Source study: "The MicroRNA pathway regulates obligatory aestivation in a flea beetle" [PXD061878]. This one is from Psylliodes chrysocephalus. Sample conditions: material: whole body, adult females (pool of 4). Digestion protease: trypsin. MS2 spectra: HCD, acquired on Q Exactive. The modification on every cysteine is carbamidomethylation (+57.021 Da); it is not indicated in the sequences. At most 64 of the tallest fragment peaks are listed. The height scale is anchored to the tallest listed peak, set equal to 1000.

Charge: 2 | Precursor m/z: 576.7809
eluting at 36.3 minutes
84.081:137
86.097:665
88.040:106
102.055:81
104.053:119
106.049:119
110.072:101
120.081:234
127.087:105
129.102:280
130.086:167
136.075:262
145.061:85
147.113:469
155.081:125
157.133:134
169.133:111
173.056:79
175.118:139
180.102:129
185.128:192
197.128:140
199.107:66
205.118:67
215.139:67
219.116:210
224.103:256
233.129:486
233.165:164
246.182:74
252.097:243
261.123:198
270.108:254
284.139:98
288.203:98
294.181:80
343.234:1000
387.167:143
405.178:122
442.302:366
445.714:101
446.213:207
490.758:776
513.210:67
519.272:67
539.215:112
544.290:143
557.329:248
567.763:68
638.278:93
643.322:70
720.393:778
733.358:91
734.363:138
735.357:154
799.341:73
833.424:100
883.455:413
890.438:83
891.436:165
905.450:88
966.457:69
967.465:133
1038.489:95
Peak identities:
147.113 y1
246.182 y2
343.234 y3
442.302 y4
557.329 y5
720.393 y6
883.455 y7
490.758 y8++
519.272 y9++
173.056 b2
270.108 b3
129.102 y1-H2O
130.086 y1-NH3
252.097 b3-H2O
88.040 a1
145.061 a2
127.087 internal GP-CO
155.081 internal GP
169.133 internal VP-CO
197.128 internal VP
233.129 internal PY-CO
261.123 internal PY
539.215 internal PYYD
638.278 internal PYYDV
84.081 K-NH3 immonium
136.075 Y immonium
Candidate peptides:
  DGPYYDVPVK - 99%
Error: -2.3 ppm
Matched intensity: 58%
Protein match: C2H2-type domain-containing protein (PSYICH_LOCUS9423, A0A9P0CY45)
Taxon: Psylliodes chrysocephalus
Neutral mass: 1151.547 Da
Residues the ladder does not order: none